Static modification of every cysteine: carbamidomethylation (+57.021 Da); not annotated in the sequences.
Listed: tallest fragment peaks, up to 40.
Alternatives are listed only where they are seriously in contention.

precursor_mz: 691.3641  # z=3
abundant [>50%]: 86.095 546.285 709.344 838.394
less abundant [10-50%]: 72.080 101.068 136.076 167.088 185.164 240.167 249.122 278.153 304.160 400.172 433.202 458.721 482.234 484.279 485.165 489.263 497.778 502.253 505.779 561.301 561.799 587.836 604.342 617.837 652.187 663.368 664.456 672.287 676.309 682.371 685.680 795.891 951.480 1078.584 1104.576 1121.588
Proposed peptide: ITLHLK[Carbamyl]EDQLEYLEER - 0.30; alternatively none of these - 0.70
Neutral mass: 2071.070 Da
Fragment ions: 838.394 -> y6 | 86.095 -> imm. L/I | 709.344 -> y5 | 546.285 -> y4 | 561.799 -> b9^2 M+1 | 561.301 -> b9^2 | 685.680 -> prec-NH3^3 | 951.480 -> y7 | 617.837 -> b10^2 | 682.371 -> b11^2 | 136.076 -> imm. Y | 433.202 -> y3 | 304.160 -> y2 | 1104.576 -> b9-NH3 | 795.891 -> y12-NH3^2 | 1121.588 -> b9

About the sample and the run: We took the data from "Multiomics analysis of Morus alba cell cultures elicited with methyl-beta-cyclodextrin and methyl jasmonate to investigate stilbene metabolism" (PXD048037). Taxon: Morus alba. Conditions of this sample: material: suspension culture cells; extract: total protein, phenol extraction, tryptic digest. The protease used was trypsin. The mass spectrometer used was 6550 iFunnel Q-TOF LC/MS, with CID as the fragmentation method.